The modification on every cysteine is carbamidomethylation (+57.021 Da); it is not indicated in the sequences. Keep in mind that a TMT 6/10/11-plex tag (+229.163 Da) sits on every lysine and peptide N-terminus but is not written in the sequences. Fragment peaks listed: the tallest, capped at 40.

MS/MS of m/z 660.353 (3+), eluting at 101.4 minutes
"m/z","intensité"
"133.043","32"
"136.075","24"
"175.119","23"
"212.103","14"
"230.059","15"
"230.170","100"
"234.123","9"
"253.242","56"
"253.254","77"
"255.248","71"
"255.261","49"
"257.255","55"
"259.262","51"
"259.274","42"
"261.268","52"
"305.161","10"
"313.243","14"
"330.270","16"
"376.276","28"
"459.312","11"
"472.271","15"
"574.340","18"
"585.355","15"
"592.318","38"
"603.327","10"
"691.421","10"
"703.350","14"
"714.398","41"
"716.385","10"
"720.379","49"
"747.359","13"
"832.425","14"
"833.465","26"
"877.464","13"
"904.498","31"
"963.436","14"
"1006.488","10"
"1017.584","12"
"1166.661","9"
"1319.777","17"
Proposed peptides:
* NQLEYEAPNVDTK (99%)
Calculated mass: 1978.0413 Da
Matched intensity: 24%
Cleavages seen: 6 of 12
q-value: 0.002
Protein match: UDP-glucose:glycoprotein glucosyltransferase (MGAL_10B055210, A0A8B6CDP2)
Residues: 1503-1515
Protein's organism: Mytilus galloprovincialis
Fragment annotation:
* 230.170 = whole tag
* 714.398 = b4
* 376.276 = y1
* 136.075 = imm(Y)
* 574.340 = y3-H2O
* 585.355 = b3
* 472.271 = b2
* 877.464 = b5
* 459.312 = y2-H2O
* 691.421 = y4

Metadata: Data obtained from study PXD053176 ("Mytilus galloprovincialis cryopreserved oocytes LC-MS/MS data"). Sample origin: Mytilus galloprovincialis. Sample conditions: material: oocytes; multiplexed conditions: seawater control, DMSO 1.5 M, ethylene glycol 1.5 M, each cryoprotectant with flash freezing or monitored slow freezing; fraction: 3. Digestion: trypsin. Analysis was carried out on LTQ Orbitrap Elite.